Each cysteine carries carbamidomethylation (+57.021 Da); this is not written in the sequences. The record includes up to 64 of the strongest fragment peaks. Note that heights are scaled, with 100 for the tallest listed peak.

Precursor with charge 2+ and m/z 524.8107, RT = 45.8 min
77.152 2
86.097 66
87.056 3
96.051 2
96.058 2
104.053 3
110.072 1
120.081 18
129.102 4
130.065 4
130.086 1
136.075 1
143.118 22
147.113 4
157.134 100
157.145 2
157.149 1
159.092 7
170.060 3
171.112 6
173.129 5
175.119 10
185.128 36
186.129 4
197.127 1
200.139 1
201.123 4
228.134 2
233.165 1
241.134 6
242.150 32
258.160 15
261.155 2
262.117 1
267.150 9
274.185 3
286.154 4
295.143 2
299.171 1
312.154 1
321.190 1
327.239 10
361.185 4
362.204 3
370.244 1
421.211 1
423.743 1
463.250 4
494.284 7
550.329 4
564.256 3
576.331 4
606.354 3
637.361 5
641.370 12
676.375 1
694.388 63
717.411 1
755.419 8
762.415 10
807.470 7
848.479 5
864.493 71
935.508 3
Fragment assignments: 175.119 [y1 +R] | 274.185 [y2 +V] | 550.329 [y4 +YL] | 637.361 [y5 +S] | 694.388 [y6 +G] | 807.470 [y7 +I] | 864.493 [y8 +G] | 185.128 [b2 +AI] | 242.150 [b3 +G] | 370.244 [y3-NH3] | 676.375 [y6-H2O] | 423.743 [y8-H2O 2+] | 157.134 [a2] | 143.118 [int. IG-CO] | 171.112 [int. IG] | 228.134 [int. GIG] | 421.211 [int. IGSY] | 86.097 [Imm-L/I] | 136.075 [Imm-Y]
Top hit: AIGIGSYLVR
Estimated confidence: secure, 99%
Could also be: none close
Molecular formula: C48H81N13O13; Monoisotopic mass: 1047.6077 Da; Matched intensity: 69%; Bond coverage: 7 of 9; From protein: Acetyl-CoA carboxylase (PSYICH_LOCUS350, A0A9P0CJ11); Observed mass: 1047.607 Da; Order taken from the database: A1-I2, Y7-L8
Probable second peptide in the scan: WVWLTTNK, charge 2, m/z 524.28; its peaks: 147.113 [y1] | 261.155 [y2] | 286.154 [b2] | 362.204 [y3] | 463.250 [y4] | 576.331 [y5] | 762.415 [y6]

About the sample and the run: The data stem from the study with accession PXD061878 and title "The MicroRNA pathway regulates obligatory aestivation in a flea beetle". Taxon: Psylliodes chrysocephalus. Experimental condition: material: whole body, adult females (pool of 4). Digest: trypsin. Peptides were fragmented with HCD and the spectra were recorded on Q Exactive.